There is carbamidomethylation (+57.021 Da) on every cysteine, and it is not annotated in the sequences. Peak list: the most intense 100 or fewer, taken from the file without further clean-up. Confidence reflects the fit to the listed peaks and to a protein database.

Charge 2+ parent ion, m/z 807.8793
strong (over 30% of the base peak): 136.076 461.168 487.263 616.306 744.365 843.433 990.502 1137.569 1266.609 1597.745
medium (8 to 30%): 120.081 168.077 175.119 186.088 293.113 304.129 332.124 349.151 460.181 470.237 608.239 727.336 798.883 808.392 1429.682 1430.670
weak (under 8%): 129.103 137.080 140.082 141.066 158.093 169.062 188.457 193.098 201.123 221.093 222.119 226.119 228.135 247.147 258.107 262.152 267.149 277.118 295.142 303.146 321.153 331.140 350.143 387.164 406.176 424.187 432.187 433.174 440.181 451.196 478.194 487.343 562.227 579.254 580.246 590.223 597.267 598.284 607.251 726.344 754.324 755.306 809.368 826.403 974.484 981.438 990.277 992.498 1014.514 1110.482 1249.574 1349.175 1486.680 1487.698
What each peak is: 175.119 -> y1, 262.152 -> y2, 487.263 -> y4, 616.306 -> y5, 744.365 -> y6, 843.433 -> y7, 990.502 -> y8, 1137.569 -> y9, 1266.609 -> y10, 1429.682 -> y11, 186.088 -> b2, 349.151 -> b3, 478.194 -> b4, 470.237 -> y4-NH3, 727.336 -> y6-NH3, 826.403 -> y7-NH3, 168.077 -> b2-H2O, 169.062 -> b2-NH3, 331.140 -> b3-H2O, 332.124 -> b3-NH3, 460.181 -> b4-H2O, 461.168 -> b4-NH3, 607.251 -> b5-H2O, 608.239 -> b5-NH3, 754.324 -> b6-H2O, 755.306 -> b6-NH3, 1110.482 -> b9-H2O, 158.093 -> a2, 321.153 -> a3, 798.883 -> precursor-H2O^2+, 193.098 -> internal-GY-CO, 221.093 -> internal-GY, 226.119 -> internal-PQ, 228.135 -> internal-VQ, 247.147 -> internal-FV, 258.107 -> internal-QE, 267.149 -> internal-FF-CO, 277.118 -> internal-EF, 293.113 -> internal-YE, 295.142 -> internal-FF, 406.176 -> internal-EFF-H2O, 424.187 -> internal-EFF, 440.181 -> internal-YEF, 120.081 -> immonium F, 136.076 -> immonium Y, 137.080 -> immonium Y M+1
Peptide: QGYEFFVQEPQSR
Est. probability: 99%
Modified residues: none | Formula: C73H103N19O23 | Calculated mass: 1613.7474 Da | Error: -2.1 ppm

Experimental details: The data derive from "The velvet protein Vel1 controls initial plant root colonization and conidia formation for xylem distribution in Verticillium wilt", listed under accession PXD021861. The sample analysed here came from Verticillium dahliae JR2. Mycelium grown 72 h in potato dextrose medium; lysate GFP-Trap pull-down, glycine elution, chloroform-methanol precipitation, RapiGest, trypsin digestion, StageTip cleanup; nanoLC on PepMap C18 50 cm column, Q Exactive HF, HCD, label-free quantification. Experimental condition: strain: JR2; material: mycelium; medium: potato dextrose medium; time: 72 h growth; extract: GFP-Trap affinity pull-down. Digestion protease: trypsin. Instrument used: Q Exactive HF. Charge deconvolution was applied to those fragments whose charge was readable.